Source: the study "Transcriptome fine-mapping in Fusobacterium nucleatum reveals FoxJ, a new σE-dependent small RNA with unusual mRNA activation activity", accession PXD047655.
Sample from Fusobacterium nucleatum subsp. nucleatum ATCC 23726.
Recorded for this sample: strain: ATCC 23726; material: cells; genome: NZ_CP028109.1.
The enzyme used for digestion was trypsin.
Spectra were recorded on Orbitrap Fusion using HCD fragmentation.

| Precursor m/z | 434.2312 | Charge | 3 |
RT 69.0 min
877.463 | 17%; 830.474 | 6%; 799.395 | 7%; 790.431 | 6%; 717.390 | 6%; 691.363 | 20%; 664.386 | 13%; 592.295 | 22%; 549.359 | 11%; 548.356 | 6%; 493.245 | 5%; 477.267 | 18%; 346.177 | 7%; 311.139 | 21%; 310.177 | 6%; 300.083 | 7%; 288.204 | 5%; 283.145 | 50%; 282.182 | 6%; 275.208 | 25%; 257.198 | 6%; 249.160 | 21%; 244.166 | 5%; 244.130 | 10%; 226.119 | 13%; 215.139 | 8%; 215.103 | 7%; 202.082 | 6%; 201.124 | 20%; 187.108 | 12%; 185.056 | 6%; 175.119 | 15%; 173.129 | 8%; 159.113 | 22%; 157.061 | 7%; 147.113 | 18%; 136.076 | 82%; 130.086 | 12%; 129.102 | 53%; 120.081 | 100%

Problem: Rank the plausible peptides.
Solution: FYISVVDSDKK
P(correct): 99%
Could also be: -

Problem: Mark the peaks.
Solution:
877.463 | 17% y8; 830.474 | 6% none; 799.395 | 7% none; 790.431 | 6% y7; 717.390 | 6% none; 691.363 | 20% y6; 664.386 | 13% none; 592.295 | 22% y5; 549.359 | 11% none; 548.356 | 6% none; 493.245 | 5% b4-H2O; 477.267 | 18% y4; 346.177 | 7% none; 311.139 | 21% b2; 310.177 | 6% none; 300.083 | 7% none; 288.204 | 5% none; 283.145 | 50% a2; 282.182 | 6% none; 275.208 | 25% y2; 257.198 | 6% y2-H2O; 249.160 | 21% none; 244.166 | 5% none; 244.130 | 10% int. DK; 226.119 | 13% none; 215.139 | 8% none; 215.103 | 7% int. VD; 202.082 | 6% none; 201.124 | 20% int. IS; 187.108 | 12% y3-NH3++; 185.056 | 6% none; 175.119 | 15% none; 173.129 | 8% int. IS-CO; 159.113 | 22% none; 157.061 | 7% none; 147.113 | 18% y1; 136.076 | 82% Y immonium; 130.086 | 12% y1-NH3; 129.102 | 53% y1-H2O; 120.081 | 100% F immonium

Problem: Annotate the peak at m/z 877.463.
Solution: Ion y8 is the peak at m/z 877.463: the last 8 residues (SVVDSDKK), charge 1+.